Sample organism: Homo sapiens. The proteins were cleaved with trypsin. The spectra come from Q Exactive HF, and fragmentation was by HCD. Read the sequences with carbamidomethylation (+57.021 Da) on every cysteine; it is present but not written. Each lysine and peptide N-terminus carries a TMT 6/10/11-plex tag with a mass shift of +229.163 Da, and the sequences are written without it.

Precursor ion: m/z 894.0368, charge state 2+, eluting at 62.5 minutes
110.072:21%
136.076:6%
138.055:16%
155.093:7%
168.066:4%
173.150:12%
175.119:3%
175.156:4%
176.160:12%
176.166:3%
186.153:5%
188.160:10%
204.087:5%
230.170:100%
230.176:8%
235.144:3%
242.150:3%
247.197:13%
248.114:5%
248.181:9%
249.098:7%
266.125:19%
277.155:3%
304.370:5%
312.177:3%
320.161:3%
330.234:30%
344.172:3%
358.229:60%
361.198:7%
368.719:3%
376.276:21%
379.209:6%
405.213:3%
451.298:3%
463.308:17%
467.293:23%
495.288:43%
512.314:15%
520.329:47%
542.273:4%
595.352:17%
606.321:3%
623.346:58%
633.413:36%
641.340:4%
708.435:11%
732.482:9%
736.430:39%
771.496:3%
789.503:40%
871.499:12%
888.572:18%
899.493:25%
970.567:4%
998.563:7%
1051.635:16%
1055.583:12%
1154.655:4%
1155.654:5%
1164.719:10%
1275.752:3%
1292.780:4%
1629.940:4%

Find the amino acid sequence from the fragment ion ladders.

The precursor at m/z 894.0368 with charge 2+ has a neutral mass of 1786.059 Da.

y ladder from the C-terminus, baseline water + proton = 19.018:
y1 376.276: +357.258 = K(+229.16)
y2 463.308: +87.032 = S
y3 520.329: +57.021 = G
y4 633.413: +113.084 = L/I
y5 732.482: +99.069 = V
y6 789.503: +57.021 = G
y7 888.572: +99.069 = V
y8 1051.635: +163.063 = Y
y9 1164.719: +113.084 = L/I
y10 1292.780: +128.061 = Q
Intact peptide (MH+) less the final y ion: 494.29 = a gap (could be H + Q, after taking off the terminal +229.16, in either order)

b series, reading in from the N-terminus, initial value a proton (1.007):
b1 358.229: +357.222 = Q with the terminal +229.16
b2 495.288: +137.059 = H
b3 623.346: +128.058 = Q
b4 736.430: +113.084 = L/I
b5 899.493: +163.063 = Y
b6 998.563: +99.070 = V
b7 1055.583: +57.020 = G
b8 1154.655: +99.072 = V

The peptide assignment is QHQLYVGVLGSK, for which the calculated mass is 1786.051 Da. Telling L from I takes more than these masses.

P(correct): 99%
Peaks accounted for:
immonium H	110.072
immonium Y	136.076
whole tag	230.170
internal QL	242.150
internal HQ	266.125
internal LY	277.155
internal YVG	320.161
a1	330.234
b1	358.229
y1	376.276
internal HQL	379.209
internal QLY	405.213
y2	463.308
a2	467.293
b2	495.288
y3	520.329
internal HQLY	542.273
a3	595.352
b3-NH3	606.321
b3	623.346
y4	633.413
a4	708.435
y5	732.482
b4	736.430
y6-H2O	771.496
y6	789.503
a5	871.499
y7	888.572
b5	899.493
a6	970.567
b6	998.563
y8	1051.635
b7	1055.583
b8	1154.655
b8 13C	1155.654
y9	1164.719
y10-NH3	1275.752
y10	1292.780